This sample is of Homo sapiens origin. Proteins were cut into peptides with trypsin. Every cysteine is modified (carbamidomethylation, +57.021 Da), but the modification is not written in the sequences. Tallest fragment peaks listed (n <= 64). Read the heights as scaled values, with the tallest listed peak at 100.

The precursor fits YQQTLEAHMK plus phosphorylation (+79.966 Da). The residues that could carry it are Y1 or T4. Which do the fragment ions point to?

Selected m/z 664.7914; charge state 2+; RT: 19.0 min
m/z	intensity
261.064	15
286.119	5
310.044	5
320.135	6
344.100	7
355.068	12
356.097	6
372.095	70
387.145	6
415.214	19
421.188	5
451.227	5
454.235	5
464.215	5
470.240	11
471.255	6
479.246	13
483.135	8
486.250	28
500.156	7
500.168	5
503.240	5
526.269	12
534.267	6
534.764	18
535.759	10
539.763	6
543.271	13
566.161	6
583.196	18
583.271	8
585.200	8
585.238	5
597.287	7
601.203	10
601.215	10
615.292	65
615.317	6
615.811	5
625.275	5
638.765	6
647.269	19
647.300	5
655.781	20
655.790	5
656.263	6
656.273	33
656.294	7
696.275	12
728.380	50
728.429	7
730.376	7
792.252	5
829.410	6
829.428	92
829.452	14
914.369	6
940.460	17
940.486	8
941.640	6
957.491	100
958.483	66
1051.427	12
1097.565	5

The modified site is Y1, giving Y(ph)QQTLEAHMK. Compatible with b2 at 372.095, y7 at 829.428 and y8 at 957.491: Y1. Not compatible: T4.

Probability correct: 0.99
Annotated peaks: 344.100 is a2, 355.068 is b2-17, 372.095 is b2, 415.214 is y3, 470.240 is y8-18(2+), 471.255 is int. QQTL, 479.246 is y8(2+), 483.135 is b3-17, 486.250 is y4, 500.156 is b3, 534.267 is y9-18(2+), 534.764 is y9-17(2+), 543.271 is y9(2+), 583.196 is b4-18, 597.287 is y5-18, 601.203 is b4, 615.292 is y5, 615.811 is precursor-98(2+), 655.781 is precursor-18(2+), 656.273 is precursor-17(2+), 696.275 is b5-18, 728.380 is y6, 829.428 is y7, 914.369 is b7, 940.460 is y8-17, 957.491 is y8, 1051.427 is b8